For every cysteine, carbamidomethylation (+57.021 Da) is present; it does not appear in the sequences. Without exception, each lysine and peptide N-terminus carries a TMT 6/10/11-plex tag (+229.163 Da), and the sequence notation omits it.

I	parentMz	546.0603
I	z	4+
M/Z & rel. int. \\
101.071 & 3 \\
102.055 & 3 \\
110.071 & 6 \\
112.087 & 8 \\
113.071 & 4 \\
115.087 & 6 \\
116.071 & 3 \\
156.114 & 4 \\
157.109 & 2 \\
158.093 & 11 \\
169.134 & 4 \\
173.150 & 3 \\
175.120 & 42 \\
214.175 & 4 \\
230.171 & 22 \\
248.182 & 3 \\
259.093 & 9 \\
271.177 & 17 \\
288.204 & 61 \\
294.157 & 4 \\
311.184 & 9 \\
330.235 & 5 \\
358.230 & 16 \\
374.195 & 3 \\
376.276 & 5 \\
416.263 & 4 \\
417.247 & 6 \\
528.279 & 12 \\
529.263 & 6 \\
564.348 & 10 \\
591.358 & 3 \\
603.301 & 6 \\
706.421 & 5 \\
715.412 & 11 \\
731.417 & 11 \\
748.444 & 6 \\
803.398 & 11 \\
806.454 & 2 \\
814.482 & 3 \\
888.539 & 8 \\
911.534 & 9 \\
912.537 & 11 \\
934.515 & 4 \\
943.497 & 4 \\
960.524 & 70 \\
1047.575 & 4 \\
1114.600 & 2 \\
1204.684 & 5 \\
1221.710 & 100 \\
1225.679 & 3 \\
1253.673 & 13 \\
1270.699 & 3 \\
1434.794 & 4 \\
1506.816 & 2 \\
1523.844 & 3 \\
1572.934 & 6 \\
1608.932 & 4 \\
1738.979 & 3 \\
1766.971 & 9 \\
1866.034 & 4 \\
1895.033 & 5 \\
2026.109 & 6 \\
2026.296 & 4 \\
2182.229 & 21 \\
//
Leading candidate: QPHRPDPGRPVGLEQLR
How sure: 0.99
Runners-up: -
Molecular formula: C92[13C]4H158N31[15N]O26; Mass error: -0.4 ppm; Intensity explained: 73%; Backbone bonds with an ion: 11 of 16; Observed mass: 2180.212 Da
Peak labels:
y1	175.120
y2	288.204
y3	416.263
y6	715.412
y7	814.482
y8	911.534
y11	1221.710
b1	358.230
b4	748.444
b6	960.524
b8	1114.600
b9	1270.699
b12	1523.844
y1-H2O	157.109
y1-NH3	158.093
y2-NH3	271.177
y4-NH3	528.279
y11-NH3	1204.684
b4-NH3	731.417
b6-NH3	943.497
b9-NH3	1253.673
b12-NH3	1506.816
a1	330.235
a3	564.348
PGR internal	311.184
PHRPD internal	603.301
Q immonium	101.071
E immonium	102.055
H immonium	110.071
R-NH3 immonium	112.087
whole tag	230.171

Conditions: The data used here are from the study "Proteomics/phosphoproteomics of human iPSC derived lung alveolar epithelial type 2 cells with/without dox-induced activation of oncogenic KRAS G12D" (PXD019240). Species sampled: Homo sapiens. Sample details: strain: iPSC line with NKX2-1 GFP and SFTPC tdTomato reporters; material: iPSC-derived alveolar epithelial type 2 cells; genotype: doxycycline-inducible KRAS G12D in AAVS1; extract: whole proteome; tmt mix: doxycycline vs vehicle. Cleaved with trypsin. These spectra were measured on Q Exactive HF-X. Processing: isotope clusters collapsed and converted to charge 1; other peaks left as measured.